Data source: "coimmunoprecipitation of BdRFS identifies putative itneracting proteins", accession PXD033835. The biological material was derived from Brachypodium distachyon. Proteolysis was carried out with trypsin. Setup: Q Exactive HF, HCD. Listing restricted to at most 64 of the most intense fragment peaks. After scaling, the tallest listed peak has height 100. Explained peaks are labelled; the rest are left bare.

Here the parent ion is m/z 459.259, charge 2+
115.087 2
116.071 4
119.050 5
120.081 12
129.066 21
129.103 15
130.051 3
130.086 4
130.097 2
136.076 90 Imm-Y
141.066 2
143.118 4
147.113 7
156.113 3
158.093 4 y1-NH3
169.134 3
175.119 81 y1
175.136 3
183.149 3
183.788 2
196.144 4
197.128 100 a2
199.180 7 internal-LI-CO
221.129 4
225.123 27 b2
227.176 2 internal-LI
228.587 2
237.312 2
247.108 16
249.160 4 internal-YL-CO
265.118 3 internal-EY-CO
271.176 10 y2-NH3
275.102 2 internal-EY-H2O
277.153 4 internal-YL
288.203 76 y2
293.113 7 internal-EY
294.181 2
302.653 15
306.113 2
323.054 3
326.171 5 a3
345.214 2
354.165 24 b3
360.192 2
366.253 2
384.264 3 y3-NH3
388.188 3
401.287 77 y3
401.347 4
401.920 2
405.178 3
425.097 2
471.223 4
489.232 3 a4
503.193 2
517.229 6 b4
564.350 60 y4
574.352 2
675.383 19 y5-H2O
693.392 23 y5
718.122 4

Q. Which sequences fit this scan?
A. [Gln->pyro-Glu]-QIEYLIR
Confidence in the match: 0.99

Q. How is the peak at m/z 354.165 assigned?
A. Identity of m/z 354.165: b3 - the first 3 residues (QIE), charge 1+.

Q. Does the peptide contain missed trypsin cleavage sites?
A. There are none.

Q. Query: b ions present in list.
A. b2, b3 and b4.

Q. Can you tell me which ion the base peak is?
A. The ion at m/z 197.128 is a2, corresponding to the first 2 residues (QI), charge 1+, minus CO.